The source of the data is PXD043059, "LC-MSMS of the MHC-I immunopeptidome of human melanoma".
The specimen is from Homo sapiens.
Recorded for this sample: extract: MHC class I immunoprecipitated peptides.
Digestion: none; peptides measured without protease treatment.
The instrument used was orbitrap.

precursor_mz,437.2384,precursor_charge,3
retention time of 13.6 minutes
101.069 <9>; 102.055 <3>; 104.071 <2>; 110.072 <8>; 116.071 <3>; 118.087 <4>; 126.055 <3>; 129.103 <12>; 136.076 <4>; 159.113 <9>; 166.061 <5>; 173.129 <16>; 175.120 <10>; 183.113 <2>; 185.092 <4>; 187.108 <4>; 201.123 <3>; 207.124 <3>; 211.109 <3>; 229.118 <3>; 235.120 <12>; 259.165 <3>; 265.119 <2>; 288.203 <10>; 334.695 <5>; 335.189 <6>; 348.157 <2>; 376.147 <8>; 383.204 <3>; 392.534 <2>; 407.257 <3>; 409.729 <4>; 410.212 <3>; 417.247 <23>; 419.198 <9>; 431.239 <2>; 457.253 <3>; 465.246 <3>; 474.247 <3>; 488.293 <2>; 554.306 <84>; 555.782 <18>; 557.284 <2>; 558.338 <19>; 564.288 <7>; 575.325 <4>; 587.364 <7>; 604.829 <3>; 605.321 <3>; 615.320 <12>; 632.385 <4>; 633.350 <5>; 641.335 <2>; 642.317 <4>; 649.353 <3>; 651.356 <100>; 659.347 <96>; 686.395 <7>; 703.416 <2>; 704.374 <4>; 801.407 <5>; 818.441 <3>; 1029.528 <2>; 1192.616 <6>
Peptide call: TTKRGDPHELR [almost certain]
PTMs: none
Mass error: +2.7 ppm
Explained intensity: 60%
Backbone bonds with an ion: 6 of 10
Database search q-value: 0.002
Protein: Electrogenic aspartate/glutamate antiporter SLC25A12, mitochondrial (SLC25A12, O75746)
Location: 7-17
Protein's organism: Homo sapiens
Residues whose order the peaks leave open: T2-D6
Identified fragments: y1 +R 175.120, y2 +L 288.203, y3 +E 417.247, y4 +H 554.306, y5 +P 651.356, y10++ 604.829, b6 659.347, y5-H2O 633.350, b2-H2O 185.092, b6-H2O 641.335, b6-NH3 642.317, int. PH-CO 207.124, int. PH 235.120, int. KRGD 457.253, imm E 102.055, imm H 110.072